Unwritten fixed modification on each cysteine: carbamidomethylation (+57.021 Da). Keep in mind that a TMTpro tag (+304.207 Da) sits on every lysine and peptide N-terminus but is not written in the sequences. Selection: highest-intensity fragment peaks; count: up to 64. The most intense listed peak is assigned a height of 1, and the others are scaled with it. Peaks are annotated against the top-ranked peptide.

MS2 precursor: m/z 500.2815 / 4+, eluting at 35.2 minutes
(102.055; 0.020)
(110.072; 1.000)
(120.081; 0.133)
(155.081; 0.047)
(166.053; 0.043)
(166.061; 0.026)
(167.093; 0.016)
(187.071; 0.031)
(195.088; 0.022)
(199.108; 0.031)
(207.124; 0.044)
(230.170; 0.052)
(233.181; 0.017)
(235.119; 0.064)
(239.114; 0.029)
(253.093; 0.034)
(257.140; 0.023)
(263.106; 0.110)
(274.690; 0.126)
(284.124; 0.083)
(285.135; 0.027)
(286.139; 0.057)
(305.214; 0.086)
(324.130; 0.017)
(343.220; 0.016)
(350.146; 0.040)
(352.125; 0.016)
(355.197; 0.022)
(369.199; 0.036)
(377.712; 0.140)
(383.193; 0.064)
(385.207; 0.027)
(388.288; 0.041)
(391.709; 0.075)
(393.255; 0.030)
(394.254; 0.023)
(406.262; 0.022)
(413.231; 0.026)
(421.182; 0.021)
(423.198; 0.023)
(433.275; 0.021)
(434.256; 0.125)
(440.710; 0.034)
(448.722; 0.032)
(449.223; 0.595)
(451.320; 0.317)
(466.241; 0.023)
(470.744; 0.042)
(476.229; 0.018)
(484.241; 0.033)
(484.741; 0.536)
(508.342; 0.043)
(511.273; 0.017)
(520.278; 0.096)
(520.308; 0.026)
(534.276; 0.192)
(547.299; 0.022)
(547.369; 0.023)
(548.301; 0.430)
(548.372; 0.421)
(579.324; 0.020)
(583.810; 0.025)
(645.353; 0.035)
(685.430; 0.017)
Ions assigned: y1 +K = 451.320; y2 +P = 548.372; y2(2+) = 274.690; y3 +H = 685.430; y3(2+) = 343.220; b1 +E = 434.256; b2 +N = 548.301; b3 +P = 645.353; b4(2+) +H = 391.709; b5(2+) +D = 449.223; b6(2+) +A = 484.741; b7(2+) +V = 534.276; b8(2+) +V = 583.810; b4-NH3(2+) = 383.193; b5-NH3(2+) = 440.710; b6-NH3(2+) = 476.229; a1 = 406.262; a2 = 520.308; int. DA = 187.071; int. PH-CO = 207.124; int. PH = 235.119; int. HD = 253.093; int. FH-CO = 257.140; int. FH = 285.135; int. DAV = 286.139; int. HDA = 324.130; int. PHD = 350.146; int. DAVV = 385.207; int. PHDA = 421.182; int. HDAV = 423.198; imm E = 102.055; imm H = 110.072; imm F = 120.081; tag ion = 305.214
Proposed peptide: ENPHDAVVFHPK [99%]
Modifications: only the fixed ones; Chemical formula: C79[13C]14H142N20[15N]4O24; Mass error: -0.5 ppm; Explained intensity: 80%; Backbone bonds with an ion: 11 of 11; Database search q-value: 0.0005; Protein: Porphobilinogen deaminase (HMBS, P08397); Neutral mass: 1997.097 Da; Order not shown by the fragments: none

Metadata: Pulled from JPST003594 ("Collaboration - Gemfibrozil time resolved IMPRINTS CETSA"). Source species: Homo sapiens. Sample details: strain: PC3; fraction: 8. The protease used was trypsin. Acquisition: HCD on Q Exactive.